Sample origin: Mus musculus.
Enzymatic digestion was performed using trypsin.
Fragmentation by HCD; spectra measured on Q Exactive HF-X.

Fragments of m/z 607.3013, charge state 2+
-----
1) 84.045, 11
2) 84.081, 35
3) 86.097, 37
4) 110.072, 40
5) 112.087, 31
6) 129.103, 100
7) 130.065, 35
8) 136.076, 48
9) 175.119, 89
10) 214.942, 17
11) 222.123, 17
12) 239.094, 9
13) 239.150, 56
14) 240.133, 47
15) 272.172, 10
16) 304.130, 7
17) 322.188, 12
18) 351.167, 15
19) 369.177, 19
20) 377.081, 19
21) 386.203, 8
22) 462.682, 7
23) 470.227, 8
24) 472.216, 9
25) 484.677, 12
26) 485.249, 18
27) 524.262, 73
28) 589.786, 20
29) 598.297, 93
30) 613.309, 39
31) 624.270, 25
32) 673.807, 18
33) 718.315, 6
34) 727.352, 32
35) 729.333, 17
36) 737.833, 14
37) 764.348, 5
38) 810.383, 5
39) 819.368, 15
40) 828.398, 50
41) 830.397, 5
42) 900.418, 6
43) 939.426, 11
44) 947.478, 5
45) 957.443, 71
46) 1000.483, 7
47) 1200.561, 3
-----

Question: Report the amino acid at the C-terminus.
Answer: The residue is arginine (R).

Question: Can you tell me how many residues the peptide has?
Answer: 10 residues in total.

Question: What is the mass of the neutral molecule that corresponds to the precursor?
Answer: 1212.588 Da; that is (m/z − 1.00728) times 2.

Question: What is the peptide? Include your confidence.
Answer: QKETNGAYFR
Estimated probability: 0.99

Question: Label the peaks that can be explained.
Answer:
84.045	E-H2O immonium
84.081	K-NH3 immonium
112.087	R-NH3 immonium
136.076	Y immonium
175.119	y1
239.150	b2-H2O
240.133	b2-NH3
322.188	y2
369.177	b3-NH3
386.203	b3
470.227	b4-NH3
485.249	y3
598.297	precursor-H2O 2+
613.309	y5
727.352	y6
810.383	y7-H2O
828.398	y7
939.426	y8-H2O
957.443	y8